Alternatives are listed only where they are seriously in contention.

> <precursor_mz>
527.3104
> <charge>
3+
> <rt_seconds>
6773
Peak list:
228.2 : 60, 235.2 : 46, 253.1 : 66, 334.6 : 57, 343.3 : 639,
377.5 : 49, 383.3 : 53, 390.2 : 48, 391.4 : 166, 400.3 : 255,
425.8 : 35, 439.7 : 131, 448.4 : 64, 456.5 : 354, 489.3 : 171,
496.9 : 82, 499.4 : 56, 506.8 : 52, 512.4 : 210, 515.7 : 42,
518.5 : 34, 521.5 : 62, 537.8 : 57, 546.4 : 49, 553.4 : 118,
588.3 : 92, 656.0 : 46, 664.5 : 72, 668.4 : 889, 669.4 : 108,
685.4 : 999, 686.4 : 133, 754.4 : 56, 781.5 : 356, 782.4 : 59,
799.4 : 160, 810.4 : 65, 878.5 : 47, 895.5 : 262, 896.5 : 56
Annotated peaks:
253.1 → y2
390.2 → y3
489.3 → y4
588.3 → y5
685.4 → y6
799.4 → y7
400.3 → y7(2+)
456.5 → y8(2+)
553.4 → b3
668.4 → b4
781.5 → b5
895.5 → b6
496.9 → b7(2+)
546.4 → b8(2+)
664.5 → b10(2+)
235.2 → y2-H2O
343.3 → b1 or y6(2+)
391.4 → b5(2+) or y7-H2O(2+)
439.7 → b6-H2O(2+) or b6-NH3(2+)
669.4 → b4+i
686.4 → y6+i
896.5 → b6+i
Sequence: [TMT6plex]-LPLDINPVVHPH
Posterior probability: 0.99
Theoretical neutral mass: 1578.9085 Da | Precursor mass error: +0.5 ppm | Protein: Tubulin--tyrosine ligase-like protein 12 (TTLL12, Q14166)

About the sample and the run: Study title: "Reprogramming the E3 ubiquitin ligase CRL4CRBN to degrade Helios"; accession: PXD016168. organism=Homo sapiens. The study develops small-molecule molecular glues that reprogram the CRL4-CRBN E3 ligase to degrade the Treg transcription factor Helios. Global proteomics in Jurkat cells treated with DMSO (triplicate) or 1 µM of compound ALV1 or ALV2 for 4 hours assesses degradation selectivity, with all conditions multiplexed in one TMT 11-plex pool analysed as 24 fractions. Conditions of this sample: run type: fraction series; strain: Jurkat; material: cells; health: T-cell acute lymphoblastic leukemia cell line; time: 4 hours; tmt channels: vehicle (DMSO) x3, ALV1 1 µM, ALV2 1 µM; fraction: 4. The enzyme used for digestion was trypsin. Instrument: Orbitrap Fusion Lumos; fragmentation: CID. Fragment masses are of low resolution, good to about 0.5 m/z.